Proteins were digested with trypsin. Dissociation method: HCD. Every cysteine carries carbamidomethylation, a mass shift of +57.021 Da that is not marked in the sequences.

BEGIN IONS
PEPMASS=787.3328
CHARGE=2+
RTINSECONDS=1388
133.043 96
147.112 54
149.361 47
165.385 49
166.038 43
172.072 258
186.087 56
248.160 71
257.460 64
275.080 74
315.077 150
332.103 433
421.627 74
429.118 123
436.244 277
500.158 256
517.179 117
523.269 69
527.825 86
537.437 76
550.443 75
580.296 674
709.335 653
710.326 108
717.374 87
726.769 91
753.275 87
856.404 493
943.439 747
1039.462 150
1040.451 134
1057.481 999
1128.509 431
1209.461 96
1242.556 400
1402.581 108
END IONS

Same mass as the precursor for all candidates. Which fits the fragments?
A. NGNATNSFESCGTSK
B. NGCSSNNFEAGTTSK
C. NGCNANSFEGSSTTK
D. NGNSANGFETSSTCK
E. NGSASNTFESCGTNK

The answer is C.

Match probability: 0.99
Fragment annotation:
1057.481: y10
943.439: y9
580.296: y6
709.335: y7
856.404: y8
332.103: b3
1128.509: y11
1242.556: y12
436.244: y4
172.072: b2
500.158: b5-17
315.077: b3-17
1039.462: y10-18
1040.451: y10-17
429.118: b4-17
517.179: b5
1402.581: y13
133.043: C(cam) immonium
275.080: CN internal
248.160: y2
523.269: y5
186.087: NA internal
147.112: y1